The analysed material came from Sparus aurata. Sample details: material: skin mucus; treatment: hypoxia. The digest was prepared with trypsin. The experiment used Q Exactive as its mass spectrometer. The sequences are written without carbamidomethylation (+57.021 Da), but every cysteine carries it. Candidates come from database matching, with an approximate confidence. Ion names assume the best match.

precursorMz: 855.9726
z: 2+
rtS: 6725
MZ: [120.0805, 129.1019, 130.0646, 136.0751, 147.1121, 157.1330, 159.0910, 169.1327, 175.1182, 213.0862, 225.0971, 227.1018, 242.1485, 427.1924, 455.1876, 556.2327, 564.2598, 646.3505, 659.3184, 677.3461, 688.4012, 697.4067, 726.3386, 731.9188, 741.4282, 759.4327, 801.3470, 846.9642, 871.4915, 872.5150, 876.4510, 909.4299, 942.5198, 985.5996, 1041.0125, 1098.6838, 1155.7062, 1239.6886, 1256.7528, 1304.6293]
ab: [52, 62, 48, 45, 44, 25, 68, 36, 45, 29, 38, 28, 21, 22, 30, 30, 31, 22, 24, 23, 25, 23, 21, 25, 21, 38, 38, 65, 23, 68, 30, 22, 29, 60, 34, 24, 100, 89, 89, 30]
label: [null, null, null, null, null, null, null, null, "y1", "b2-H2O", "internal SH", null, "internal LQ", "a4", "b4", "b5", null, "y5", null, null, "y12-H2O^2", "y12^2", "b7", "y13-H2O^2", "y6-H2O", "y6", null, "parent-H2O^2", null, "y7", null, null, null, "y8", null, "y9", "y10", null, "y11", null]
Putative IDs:
1. TESHTGLILLQITER (prob. 99%)
Calculated mass: 1709.9312 Da
Precursor error: -0.3 ppm
Bond coverage: 9 of 14
Protein match: Desmoplakin b (LOC115591463, A0A671W225)
Measured neutral mass: 1709.931 Da
Order not shown by the fragments: T1-S3, Q11-E14